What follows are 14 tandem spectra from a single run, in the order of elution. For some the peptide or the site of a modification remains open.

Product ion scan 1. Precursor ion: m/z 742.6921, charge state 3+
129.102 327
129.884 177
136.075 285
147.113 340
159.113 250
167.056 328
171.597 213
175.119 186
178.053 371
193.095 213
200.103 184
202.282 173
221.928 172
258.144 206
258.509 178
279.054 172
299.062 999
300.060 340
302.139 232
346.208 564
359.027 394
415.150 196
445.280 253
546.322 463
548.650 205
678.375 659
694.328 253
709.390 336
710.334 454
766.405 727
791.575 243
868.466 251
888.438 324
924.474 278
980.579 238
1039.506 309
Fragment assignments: 766.41 [y7], 346.21 [y3], 546.32 [y5], 147.11 [y1], 709.39 [y6], 129.10 [y1-H2O], 888.44 [b9], 1039.51 [y10], 136.08 [immonium Y], 924.47 [y9], 445.28 [y4], 159.11 [a2], 302.14 [b3], 258.14 [y2-NH3], 200.10 [internal-AAG]
Best candidate: VSDNAKTTAAGGGGN(+0.98)GTGYTVAQK
ID confidence: 0.90
Chemical formula: C91H148N28O37

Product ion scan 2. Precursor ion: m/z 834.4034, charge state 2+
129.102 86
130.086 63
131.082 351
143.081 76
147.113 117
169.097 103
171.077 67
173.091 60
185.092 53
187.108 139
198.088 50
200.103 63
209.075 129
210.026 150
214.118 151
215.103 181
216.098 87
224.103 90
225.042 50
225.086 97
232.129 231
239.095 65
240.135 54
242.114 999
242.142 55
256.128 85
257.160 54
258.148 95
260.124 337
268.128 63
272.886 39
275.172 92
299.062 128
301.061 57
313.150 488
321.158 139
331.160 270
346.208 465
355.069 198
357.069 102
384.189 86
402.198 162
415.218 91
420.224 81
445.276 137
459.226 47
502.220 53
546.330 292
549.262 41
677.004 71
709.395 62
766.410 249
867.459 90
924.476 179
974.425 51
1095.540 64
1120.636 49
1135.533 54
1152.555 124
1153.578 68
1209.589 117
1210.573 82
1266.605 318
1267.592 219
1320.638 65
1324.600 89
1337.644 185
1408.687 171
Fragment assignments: 242.11 [b2-H2O], 313.15 [b3-H2O], 346.21 [y3], 131.08 [a1], 260.12 [b2], 1266.61 [y14], 546.33 [y5], 331.16 [b3], 766.41 [y7], 232.13 [a2], 1337.64 [y15], 924.48 [y9], 1408.69 [y16], 402.20 [b4], 445.28 [y4], 1152.56 [y12], 147.11 [y1], 1209.59 [y13], 258.15 [y2-NH3], 275.17 [y2], 867.46 [y8], 216.10 [internal-GTG], 384.19 [b4-H2O], 129.10 [y1-H2O], 143.08 [internal-AA], 1320.64 [y15-NH3], 1095.54 [y11], 200.10 [internal-AQ], 130.09 [y1-NH3], 709.40 [y6], 173.09 [internal-TA], 257.16 [y2-H2O], 1135.53 [y12-NH3], 198.09 [internal-GTG-H2O], 459.23 [b5]
Best candidate: (+57.02)-TTAAGGGGNGTGYTVAQK
ID confidence: 0.65

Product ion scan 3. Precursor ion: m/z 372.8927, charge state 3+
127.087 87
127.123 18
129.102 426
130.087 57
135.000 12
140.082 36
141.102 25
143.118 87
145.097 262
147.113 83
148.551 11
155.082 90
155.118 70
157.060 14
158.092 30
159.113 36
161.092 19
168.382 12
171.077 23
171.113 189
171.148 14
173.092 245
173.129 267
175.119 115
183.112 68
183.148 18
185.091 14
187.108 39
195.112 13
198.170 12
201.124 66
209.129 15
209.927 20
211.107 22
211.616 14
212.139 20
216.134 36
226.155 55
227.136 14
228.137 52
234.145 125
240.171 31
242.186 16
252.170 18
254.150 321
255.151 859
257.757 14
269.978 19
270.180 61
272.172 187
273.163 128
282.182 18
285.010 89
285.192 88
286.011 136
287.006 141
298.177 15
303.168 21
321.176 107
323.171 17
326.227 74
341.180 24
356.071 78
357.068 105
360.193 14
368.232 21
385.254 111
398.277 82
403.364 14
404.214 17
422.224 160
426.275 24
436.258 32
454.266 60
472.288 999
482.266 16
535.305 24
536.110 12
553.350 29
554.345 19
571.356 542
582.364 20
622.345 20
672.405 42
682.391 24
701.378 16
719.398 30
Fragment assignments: 129.10 [a1], 422.22 [y4], 234.15 [y2], 321.18 [y3], 285.19 [b2], 147.11 [y1], 398.28 [b3], 130.09 [y1-NH3], 216.13 [y2-H2O], 719.40 [y7], 535.31 [y5], 303.17 [y3-H2O], 622.35 [y6], 582.36 [b5], 161.09 [y3++], 404.21 [y4-H2O], 701.38 [y7-H2O], 211.62 [y4++]
Best candidate: (+57.02)-VKIPSITSSK
ID confidence: 0.55
Other contenders: VK(+57.02)IPSITSSK (prob. 0.15)
Positional isomers that this scan does not fully resolve.

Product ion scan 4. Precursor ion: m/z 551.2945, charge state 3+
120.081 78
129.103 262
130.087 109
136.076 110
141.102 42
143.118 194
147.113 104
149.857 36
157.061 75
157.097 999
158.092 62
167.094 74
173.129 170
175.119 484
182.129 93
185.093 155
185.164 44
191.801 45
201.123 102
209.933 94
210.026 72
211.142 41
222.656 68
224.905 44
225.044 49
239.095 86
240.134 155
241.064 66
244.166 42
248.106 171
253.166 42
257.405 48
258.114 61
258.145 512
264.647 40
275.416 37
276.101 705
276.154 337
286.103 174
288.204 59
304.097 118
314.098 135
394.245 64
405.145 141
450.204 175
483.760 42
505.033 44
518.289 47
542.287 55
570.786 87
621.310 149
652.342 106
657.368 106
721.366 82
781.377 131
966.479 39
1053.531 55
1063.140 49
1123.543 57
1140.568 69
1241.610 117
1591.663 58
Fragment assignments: 175.12 [y1], 621.31 [y10++], 781.38 [y6], 1241.61 [y10], 136.08 [immonium Y], 652.34 [y5], 570.79 [y9++], 721.37 [y12++], 1140.57 [y9], 158.09 [y1-NH3], 288.20 [y2], 1123.54 [y9-NH3], 1053.53 [y8], 483.76 [y7++], 211.14 [b2]
Best candidate: IPSITSSK(+57.02)ENSYIR
ID confidence: 0.70
Other contenders: IPSITSSKE(+57.02)NSYIR (prob. 0.05)
Positional isomers that this scan does not fully resolve.

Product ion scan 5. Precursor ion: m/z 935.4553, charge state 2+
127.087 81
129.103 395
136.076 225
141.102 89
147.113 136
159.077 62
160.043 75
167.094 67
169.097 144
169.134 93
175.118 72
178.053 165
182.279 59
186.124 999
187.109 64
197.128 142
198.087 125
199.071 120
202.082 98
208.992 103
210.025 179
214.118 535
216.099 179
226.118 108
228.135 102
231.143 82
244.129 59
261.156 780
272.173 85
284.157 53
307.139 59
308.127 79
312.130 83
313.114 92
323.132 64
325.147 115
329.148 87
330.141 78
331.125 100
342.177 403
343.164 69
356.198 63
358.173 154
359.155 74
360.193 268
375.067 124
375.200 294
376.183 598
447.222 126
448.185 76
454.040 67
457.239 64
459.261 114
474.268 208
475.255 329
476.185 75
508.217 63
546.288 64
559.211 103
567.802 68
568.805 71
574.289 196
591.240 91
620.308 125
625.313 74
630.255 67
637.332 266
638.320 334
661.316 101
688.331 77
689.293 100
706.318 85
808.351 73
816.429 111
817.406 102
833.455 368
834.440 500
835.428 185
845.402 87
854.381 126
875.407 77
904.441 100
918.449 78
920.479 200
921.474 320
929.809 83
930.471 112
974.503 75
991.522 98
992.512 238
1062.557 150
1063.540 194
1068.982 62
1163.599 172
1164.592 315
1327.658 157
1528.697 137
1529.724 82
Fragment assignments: 186.12 [a2], 261.16 [y2], 376.18 [y3], 214.12 [b2], 834.44 [y7], 342.18 [b3], 129.10 [y1-H2O], 638.32 [y5], 475.26 [y4], 921.47 [y8], 1164.59 [y11], 360.19 [internal-PVY], 992.51 [y9], 136.08 [immonium Y], 574.29 [y11-NH3++], 1063.54 [y10], 216.10 [internal-QS], 1327.66 [y12], 358.17 [y3-H2O], 197.13 [internal-PV], 147.11 [y1], 447.22 [internal-SPVY], 198.09 [internal-QS-H2O], 325.15 [b3-NH3], 459.26 [internal-PVYV], 817.41 [y7-NH3], 228.14 [internal-VQ], 904.44 [y8-NH3], 689.29 [b6-NH3], 202.08 [internal-SN], 169.13 [internal-PV-CO], 329.15 [internal-VN(+0.98)N], 706.32 [b6], 312.13 [internal-QSN-H2O], 330.14 [internal-QSN], 688.33 [internal-PVYVN(+0.98)N], 974.50 [y9-H2O], 359.16 [y3-NH3], 457.24 [y4-H2O], 159.08 [internal-AS], 244.13 [y2-NH3]
Best candidate: NVQSNYTAASPVYVN(+0.98)NK
ID confidence: 0.95
Chemical formula: C81H124N22O29

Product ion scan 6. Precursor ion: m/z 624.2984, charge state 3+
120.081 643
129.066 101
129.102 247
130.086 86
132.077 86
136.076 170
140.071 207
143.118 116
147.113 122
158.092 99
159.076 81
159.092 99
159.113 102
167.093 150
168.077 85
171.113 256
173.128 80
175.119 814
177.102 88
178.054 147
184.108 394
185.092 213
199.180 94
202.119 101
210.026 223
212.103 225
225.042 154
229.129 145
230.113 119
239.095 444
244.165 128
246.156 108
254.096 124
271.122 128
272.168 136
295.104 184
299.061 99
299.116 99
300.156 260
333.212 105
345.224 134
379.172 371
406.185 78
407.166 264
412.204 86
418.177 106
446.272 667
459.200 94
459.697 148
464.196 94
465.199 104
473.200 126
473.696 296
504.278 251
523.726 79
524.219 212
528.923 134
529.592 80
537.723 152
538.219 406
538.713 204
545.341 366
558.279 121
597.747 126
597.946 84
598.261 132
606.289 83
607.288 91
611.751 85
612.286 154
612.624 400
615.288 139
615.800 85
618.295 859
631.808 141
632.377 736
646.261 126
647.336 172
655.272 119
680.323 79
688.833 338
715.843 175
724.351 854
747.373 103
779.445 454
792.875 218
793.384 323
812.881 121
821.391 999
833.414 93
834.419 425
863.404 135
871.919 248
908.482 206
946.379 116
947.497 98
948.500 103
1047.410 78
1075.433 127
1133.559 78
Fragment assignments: none
Best candidate: no peptide assigned

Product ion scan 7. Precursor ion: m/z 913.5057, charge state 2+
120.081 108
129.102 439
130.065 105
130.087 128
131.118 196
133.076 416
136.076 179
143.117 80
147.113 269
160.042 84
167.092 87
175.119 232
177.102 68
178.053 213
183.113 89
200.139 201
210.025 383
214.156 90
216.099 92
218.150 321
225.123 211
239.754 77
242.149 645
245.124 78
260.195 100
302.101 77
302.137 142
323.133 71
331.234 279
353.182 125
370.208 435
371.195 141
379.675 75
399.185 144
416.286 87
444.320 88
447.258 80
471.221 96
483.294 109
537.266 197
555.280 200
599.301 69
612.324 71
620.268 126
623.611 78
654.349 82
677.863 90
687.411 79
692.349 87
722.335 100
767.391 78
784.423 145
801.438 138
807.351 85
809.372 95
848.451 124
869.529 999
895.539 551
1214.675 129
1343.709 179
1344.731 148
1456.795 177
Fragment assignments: 242.15 [b2], 129.10 [y1-H2O], 370.21 [b3], 218.15 [y2], 331.23 [y3], 147.11 [y1], 225.12 [b2-NH3], 200.14 [y2-H2O], 1343.71 [y11], 1456.80 [y12], 784.42 [y7-NH3], 371.20 [internal-QLE], 801.44 [y7], 1214.68 [y10], 130.09 [y1-NH3], 353.18 [b3-NH3], 848.45 [y14-NH3++], 483.29 [b4], 471.22 [internal-LNNE], 214.16 [a2], 444.32 [y4], 687.41 [y6], 612.32 [b5]
Best candidate: LQQLED(+57.02)KLNNELLAK
ID confidence: 0.60
Other contenders: LQQLEDK(+57.02)LNNELLAK (prob. 0.15)
Positional isomers that this scan does not fully resolve.

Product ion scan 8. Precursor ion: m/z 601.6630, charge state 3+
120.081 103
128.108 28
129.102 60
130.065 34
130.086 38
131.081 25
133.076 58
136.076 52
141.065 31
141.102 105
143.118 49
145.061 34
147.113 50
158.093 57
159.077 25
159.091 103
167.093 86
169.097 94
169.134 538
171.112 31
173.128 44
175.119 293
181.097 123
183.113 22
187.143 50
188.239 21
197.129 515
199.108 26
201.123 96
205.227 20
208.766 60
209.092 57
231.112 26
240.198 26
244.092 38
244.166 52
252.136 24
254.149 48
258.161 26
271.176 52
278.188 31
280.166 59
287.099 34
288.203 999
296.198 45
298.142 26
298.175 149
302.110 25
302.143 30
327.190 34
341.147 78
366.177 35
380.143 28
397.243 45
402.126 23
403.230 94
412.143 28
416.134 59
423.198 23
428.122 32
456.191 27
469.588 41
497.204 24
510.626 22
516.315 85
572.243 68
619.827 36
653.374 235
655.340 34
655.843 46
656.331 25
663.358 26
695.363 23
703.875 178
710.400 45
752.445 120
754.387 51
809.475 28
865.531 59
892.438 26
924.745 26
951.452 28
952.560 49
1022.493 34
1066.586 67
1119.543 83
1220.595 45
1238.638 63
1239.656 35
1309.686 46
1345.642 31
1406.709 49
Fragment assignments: 288.20 [y2], 169.13 [a2], 197.13 [b2], 175.12 [y1], 653.37 [y5], 703.88 [y12++], 298.18 [internal-PVT], 181.10 [internal-TP-H2O], 752.45 [y6], 141.10 [internal-PA-CO], 201.12 [internal-VT], 403.23 [y3], 169.10 [internal-PA], 516.32 [y4], 341.15 [internal-PAD(+57.02)], 1238.64 [y10], 280.17 [internal-PVT-H2O], 865.53 [y7], 158.09 [y1-NH3], 271.18 [y2-NH3], 754.39 [y13++], 952.56 [y8], 655.84 [y11++ iso1], 1309.69 [y11], 397.24 [b4], 296.20 [b3], 173.13 [internal-VT-CO], 244.09 [internal-AD(+57.02)], 619.83 [y10++], 366.18 [internal-HLD], 327.19 [y5++], 655.34 [y11++], 287.10 [internal-D(+57.02)N], 278.19 [b3-H2O], 171.11 [internal-TP-CO], 199.11 [internal-TP], 695.36 [y12-NH3++], 183.11 [internal-VT-H2O]
Best candidate: VPVTPAD(+57.02)NSLVHLDLR
ID confidence: 0.75

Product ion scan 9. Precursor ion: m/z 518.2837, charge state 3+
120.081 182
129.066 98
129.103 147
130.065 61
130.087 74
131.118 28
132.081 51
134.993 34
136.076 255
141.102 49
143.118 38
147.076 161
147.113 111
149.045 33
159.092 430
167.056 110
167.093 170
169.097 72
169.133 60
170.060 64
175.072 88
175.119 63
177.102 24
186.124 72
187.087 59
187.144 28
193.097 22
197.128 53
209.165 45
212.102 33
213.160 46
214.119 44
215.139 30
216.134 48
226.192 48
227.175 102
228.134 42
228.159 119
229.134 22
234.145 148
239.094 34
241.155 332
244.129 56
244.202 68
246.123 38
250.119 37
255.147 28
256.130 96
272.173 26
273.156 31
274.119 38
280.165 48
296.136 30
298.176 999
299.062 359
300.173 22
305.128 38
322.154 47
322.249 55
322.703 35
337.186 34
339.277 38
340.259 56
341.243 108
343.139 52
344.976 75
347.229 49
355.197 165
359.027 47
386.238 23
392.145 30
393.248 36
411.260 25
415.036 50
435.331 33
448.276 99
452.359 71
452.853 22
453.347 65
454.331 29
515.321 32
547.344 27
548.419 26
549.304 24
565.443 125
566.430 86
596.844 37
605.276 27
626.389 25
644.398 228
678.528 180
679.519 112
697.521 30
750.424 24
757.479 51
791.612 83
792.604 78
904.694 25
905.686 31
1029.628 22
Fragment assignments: 298.18 [internal-PVT], 159.09 [immonium W], 136.08 [immonium Y], 644.40 [y6], 147.08 [a2], 234.15 [y2], 129.10 [y1-H2O], 147.11 [y1], 448.28 [y4], 175.07 [b2], 130.09 [y1-NH3], 343.14 [b3-H2O], 757.48 [y7], 347.23 [y3], 216.13 [y2-H2O], 280.17 [internal-PVT-H2O], 596.84 [y10++], 322.70 [y6++], 515.32 [y9++], 547.34 [y5], 411.26 [internal-LPVT], 626.39 [y6-H2O], 549.30 [internal-YSK(+57.02)L], 386.24 [internal-SK(+57.02)L], 1029.63 [y9]
Best candidate: SSWYSK(+57.02)LPVTLSK
ID confidence: 0.75

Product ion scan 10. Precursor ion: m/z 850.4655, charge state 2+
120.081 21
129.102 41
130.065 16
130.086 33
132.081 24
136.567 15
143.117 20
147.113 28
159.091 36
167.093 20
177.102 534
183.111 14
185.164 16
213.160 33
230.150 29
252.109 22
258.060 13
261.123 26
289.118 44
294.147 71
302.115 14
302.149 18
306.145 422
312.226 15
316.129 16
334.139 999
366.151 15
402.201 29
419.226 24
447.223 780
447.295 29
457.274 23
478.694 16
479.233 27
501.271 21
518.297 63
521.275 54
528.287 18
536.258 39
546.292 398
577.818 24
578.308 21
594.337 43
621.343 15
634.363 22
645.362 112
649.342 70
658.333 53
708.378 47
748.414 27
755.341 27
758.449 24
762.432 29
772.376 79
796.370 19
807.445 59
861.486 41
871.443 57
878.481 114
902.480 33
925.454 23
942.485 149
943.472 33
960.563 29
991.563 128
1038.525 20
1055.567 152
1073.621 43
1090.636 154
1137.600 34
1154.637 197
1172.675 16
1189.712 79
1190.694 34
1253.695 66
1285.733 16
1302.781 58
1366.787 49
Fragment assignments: 334.14 [b2], 447.22 [b3], 177.10 [a1], 306.15 [a2], 546.29 [b4], 1154.64 [y10], 1090.64 [y10-CH4SO], 1055.57 [y9], 942.49 [y8], 991.56 [y9-CH4SO], 878.48 [y8-CH4SO], 645.36 [b5], 1189.71 [y11-CH4SO], 772.38 [y6], 294.15 [y2], 1253.70 [y11], 518.30 [a4], 807.45 [y7-CH4SO], 1302.78 [y12-CH4SO], 871.44 [y7], 521.28 [y4], 658.33 [y5], 1366.79 [y12], 708.38 [y6-CH4SO], 594.34 [y5-CH4SO], 129.10 [y1-H2O], 1137.60 [y10-NH3], 130.09 [y1-NH3], 213.16 [internal-LV], 230.15 [y2-CH4SO], 147.11 [y1], 479.23 [internal-NHNI], 748.41 [y13++], 755.34 [y6-NH3], 758.45 [b6], 577.82 [y10++], 419.23 [a3], 457.27 [y4-CH4SO], 925.45 [y8-NH3], 252.11 [internal-NH], 120.08 [immonium F], 528.29 [y9++], 316.13 [b2-H2O], 185.16 [internal-LV-CO], 366.15 [internal-NHN], 312.23 [internal-LVV]
Best candidate: (+57.02)-FELVVIAVNHNIM(+15.99)K
ID confidence: 0.85
Chemical formula: C77H126N20O21S

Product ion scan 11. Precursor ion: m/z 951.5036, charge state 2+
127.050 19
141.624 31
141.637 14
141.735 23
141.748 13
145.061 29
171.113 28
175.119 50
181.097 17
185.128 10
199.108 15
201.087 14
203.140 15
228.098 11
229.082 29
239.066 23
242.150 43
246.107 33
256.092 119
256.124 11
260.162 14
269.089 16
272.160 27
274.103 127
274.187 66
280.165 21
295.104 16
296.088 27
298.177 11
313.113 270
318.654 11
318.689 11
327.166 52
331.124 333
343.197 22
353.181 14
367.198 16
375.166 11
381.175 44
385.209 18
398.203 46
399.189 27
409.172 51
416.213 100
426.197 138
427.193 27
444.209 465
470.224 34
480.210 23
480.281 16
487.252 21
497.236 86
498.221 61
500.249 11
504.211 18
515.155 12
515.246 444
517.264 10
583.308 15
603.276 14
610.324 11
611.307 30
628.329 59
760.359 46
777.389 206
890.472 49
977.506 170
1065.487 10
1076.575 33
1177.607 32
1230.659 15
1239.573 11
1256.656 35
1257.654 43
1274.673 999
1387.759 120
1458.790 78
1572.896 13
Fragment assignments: 1274.67 [y11], 444.21 [b4], 515.25 [b5], 331.12 [b3], 313.11 [b3-H2O], 777.39 [y6], 977.51 [y8], 426.20 [b4-H2O], 274.10 [b2], 1387.76 [y12], 256.09 [b2-H2O], 416.21 [a4], 497.24 [b5-H2O], 1458.79 [y13], 274.19 [y2], 628.33 [b6], 175.12 [y1], 890.47 [y7], 760.36 [y6-NH3], 1257.65 [y11-NH3], 242.15 [internal-GLA], 1256.66 [y11-H2O], 246.11 [a2], 1076.58 [y9], 145.06 [a1], 171.11 [internal-GL], 272.16 [internal-TGL], 343.20 [internal-TGLA], 280.17 [internal-PTV-H2O], 487.25 [a5], 385.21 [internal-PTVS], 504.21 [internal-PYNE], 181.10 [internal-PT-H2O], 199.11 [internal-PT], 603.28 [internal-PYNEV], 610.32 [b6-H2O], 298.18 [internal-PTV], 375.17 [internal-PYN], 500.25 [y4-NH3], 185.13 [internal-LA]
Best candidate: D(+57.02)TGLALPTVSLPYNEVR
ID confidence: 0.60
Other contenders: (+57.02)-DTGLALPTVSLPYNEVR (prob. 0.10)
Positional isomers that this scan does not fully resolve.

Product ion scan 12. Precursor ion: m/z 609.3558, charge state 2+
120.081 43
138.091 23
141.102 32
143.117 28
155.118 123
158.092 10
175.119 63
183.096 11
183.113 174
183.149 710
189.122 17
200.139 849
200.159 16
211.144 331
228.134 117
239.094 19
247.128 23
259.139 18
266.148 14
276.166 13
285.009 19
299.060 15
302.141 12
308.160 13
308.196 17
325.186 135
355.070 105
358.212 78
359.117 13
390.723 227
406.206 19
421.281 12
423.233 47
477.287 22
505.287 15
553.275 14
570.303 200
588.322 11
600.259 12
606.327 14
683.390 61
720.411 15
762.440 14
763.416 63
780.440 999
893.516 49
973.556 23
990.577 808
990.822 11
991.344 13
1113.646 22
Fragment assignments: 780.44 [y6], 200.14 [a2], 990.58 [y8], 183.15 [internal-LP-CO], 211.14 [internal-LP], 390.72 [y6++], 570.30 [y4], 325.19 [b3], 228.13 [b2], 358.21 [internal-PLF], 175.12 [y1], 763.42 [y6-NH3], 683.39 [y5], 893.52 [y7], 423.23 [y3], 120.08 [immonium F], 973.56 [y8-NH3], 406.21 [y3-NH3], 259.14 [y2-NH3], 308.20 [internal-PIP], 553.28 [y4-NH3], 606.33 [internal-PLFFT], 276.17 [y2], 308.16 [b3-NH3], 421.28 [internal-LPIP], 158.09 [y1-NH3]
Best candidate: NLPIPLFFTR
ID confidence: 0.99
Chemical formula: C60H92N14O13
Termini: one end was not made by the enzyme

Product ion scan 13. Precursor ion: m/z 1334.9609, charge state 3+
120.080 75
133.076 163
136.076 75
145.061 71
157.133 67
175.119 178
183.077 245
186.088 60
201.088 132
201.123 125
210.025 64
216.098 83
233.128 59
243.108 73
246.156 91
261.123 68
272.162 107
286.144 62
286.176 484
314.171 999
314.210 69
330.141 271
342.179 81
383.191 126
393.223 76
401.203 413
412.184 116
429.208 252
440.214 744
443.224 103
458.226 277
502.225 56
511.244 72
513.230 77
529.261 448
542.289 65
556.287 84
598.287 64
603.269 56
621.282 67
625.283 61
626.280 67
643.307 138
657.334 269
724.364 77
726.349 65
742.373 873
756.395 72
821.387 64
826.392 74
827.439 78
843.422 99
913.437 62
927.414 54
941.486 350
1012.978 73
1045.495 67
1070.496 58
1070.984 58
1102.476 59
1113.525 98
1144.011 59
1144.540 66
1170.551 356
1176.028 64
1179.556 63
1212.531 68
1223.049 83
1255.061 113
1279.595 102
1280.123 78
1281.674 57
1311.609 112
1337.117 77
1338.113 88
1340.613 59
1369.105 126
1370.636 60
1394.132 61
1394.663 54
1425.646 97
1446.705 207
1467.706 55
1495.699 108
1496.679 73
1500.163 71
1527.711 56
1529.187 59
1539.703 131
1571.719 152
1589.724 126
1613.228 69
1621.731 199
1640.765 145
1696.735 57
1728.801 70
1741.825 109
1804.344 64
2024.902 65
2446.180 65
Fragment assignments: 1170.55 [y11], 941.49 [y8], 657.33 [y5], 1446.71 [y13], 175.12 [y1], 1113.53 [y10], 246.16 [y2], 556.29 [y4], 827.44 [y7], 393.22 [y3], 120.08 [immonium F], 136.08 [immonium Y], 756.40 [y6]
Best candidate: MSAISGANVTSGFIDISAFDAMETHLYGGDNAVTYFAR at M+3
ID confidence: 0.85
Chemical formula: C176H263N45O58S2

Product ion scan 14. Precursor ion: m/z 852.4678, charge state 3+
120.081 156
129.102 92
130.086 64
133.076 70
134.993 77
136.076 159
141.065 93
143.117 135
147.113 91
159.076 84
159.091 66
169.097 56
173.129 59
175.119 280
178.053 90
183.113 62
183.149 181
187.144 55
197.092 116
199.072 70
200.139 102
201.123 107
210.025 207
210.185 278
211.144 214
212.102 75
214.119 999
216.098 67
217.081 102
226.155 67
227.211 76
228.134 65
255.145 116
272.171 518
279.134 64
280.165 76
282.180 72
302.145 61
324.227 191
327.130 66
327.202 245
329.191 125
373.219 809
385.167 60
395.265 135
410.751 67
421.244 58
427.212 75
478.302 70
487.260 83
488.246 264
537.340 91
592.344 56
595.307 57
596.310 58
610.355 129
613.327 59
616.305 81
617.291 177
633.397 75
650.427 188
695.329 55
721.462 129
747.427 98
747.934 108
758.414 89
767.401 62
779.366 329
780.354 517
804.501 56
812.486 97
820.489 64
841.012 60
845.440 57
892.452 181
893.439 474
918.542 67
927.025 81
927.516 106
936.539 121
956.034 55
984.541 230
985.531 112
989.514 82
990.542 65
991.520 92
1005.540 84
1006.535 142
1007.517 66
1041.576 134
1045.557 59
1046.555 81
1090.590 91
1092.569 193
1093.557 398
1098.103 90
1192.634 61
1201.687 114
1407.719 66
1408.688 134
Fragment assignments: 214.12 [b2], 373.22 [y3], 272.17 [y2], 780.35 [y6], 893.44 [y7], 1093.56 [y9], 175.12 [y1], 488.25 [y4], 327.20 [b3], 211.14 [internal-LP], 324.23 [internal-LPL], 650.43 [b6], 183.15 [internal-LP-CO], 617.29 [y5], 136.08 [immonium Y], 1006.54 [y8], 395.27 [internal-PLLA], 1408.69 [y12], 721.46 [b7], 610.36 [internal-PLLATN], 197.09 [b2-NH3], 255.15 [y2-NH3], 201.12 [internal-LS], 217.08 [internal-SE], 200.14 [internal-NL-CO], 537.34 [b5], 633.40 [b6-NH3], 212.10 [internal-NP], 199.07 [internal-SE-H2O], 216.10 [internal-TN], 918.54 [b9-H2O], 228.13 [internal-NL], 183.11 [internal-LS-H2O], 1192.63 [y10], 173.13 [internal-LS-CO], 804.50 [b8-H2O]
Best candidate: VNLPLLATNPLSEVSLIYEN(+0.98)TPR at M+1
ID confidence: 0.90
Chemical formula: C115H188N28O37

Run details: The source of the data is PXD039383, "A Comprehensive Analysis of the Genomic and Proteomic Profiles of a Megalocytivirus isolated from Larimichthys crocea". This sample is of Megalocytivirus sp. origin. The peptides come from proteins digested with trypsin. Setup: Q Exactive HF, HCD.